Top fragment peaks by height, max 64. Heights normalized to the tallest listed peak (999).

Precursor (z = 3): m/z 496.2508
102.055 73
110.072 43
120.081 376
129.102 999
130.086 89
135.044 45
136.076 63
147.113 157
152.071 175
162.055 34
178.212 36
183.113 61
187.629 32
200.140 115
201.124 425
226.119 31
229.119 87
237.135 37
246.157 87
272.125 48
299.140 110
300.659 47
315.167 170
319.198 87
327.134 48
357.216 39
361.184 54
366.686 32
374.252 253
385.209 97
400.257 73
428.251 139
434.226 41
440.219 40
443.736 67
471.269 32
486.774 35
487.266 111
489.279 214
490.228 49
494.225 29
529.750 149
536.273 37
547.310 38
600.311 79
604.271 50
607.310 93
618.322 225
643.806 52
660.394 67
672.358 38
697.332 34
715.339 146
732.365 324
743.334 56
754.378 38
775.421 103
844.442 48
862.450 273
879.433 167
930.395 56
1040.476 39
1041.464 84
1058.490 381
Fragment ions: -
Suggested sequence: no confident match

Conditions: Sample origin: Borreliella burgdorferi. Recorded for this sample: run type: fraction series; strain: B31-5A4; extract: total proteome, high pH reversed-phase fractionation; fraction: fraction 10.